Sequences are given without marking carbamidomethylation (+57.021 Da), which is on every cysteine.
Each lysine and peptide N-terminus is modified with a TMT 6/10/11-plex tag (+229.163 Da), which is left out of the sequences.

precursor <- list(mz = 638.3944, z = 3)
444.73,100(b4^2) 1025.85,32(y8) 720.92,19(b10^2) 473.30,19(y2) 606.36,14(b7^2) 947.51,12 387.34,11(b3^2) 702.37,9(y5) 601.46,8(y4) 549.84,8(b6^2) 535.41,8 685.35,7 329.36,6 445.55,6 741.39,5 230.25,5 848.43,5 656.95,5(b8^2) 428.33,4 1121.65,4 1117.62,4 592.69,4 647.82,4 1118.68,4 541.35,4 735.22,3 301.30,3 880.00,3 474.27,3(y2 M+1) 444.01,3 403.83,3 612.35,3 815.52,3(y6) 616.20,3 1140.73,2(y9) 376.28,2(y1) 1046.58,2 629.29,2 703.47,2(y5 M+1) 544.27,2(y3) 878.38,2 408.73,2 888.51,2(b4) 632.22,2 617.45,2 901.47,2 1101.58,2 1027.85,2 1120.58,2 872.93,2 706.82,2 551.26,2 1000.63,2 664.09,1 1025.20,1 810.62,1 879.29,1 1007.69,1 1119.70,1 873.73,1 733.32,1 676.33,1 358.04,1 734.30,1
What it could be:
- AKDDPLLTGAPK (0.99)
Modifications: only the fixed ones
Elemental formula: C78[13C]12H152N17[15N]3O24
Calculated mass: 1912.1602 Da
Share of listed intensity explained: 62%
Order taken from the database: A1-D3, P5-L6

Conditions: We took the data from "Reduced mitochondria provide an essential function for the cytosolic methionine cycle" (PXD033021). Organism(s): Paratrimastix pyriformis. Sample details: material: cells; tmt channels: differential centrifugation subcellular fractions (LOPIT). The enzyme used for digestion was trypsin. Acquisition: CID on Orbitrap Fusion. Low-resolution MS/MS; allow 0.5 m/z on fragment masses.